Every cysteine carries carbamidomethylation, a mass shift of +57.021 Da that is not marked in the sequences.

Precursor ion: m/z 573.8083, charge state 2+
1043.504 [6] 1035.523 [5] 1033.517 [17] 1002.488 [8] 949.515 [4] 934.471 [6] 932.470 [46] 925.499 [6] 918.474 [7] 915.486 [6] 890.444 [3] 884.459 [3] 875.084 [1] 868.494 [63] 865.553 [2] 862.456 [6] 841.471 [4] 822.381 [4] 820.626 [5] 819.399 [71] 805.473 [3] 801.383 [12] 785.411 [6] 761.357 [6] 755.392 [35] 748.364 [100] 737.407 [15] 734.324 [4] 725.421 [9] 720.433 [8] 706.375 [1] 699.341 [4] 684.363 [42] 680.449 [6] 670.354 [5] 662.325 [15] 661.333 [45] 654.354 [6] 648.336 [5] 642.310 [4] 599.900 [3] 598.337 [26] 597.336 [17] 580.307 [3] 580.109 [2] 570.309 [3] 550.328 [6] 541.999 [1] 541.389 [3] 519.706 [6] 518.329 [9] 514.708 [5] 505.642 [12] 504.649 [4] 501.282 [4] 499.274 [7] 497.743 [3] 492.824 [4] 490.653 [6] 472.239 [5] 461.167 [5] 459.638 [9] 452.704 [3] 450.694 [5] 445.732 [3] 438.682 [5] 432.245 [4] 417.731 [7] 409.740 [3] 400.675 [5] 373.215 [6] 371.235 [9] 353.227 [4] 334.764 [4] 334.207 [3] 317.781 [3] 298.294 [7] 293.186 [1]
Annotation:
| m/z | ion |
|---|---|
| 748.364 | y6+ |
| 819.399 | y7+ |
| 932.470 | y8+ |
| 661.333 | y5+ |
| 684.363 | y6-CH4SO+ |
| 1033.517 | y9+ |
| 597.336 | y5-CH4SO+ |
| 801.383 | y7-H2O+ |
| 461.167 | internal-SPEM[Oxidation] |
What it could be:
1) ITLASPEM[Oxidation]IR 0.95
Theoretical neutral mass: 1145.6114 Da; Precursor error: -8.2 ppm; Share of listed intensity explained: 43%; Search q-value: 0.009

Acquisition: Enzymatic digestion was performed using trypsin. The instrument used was timsTOF Pro.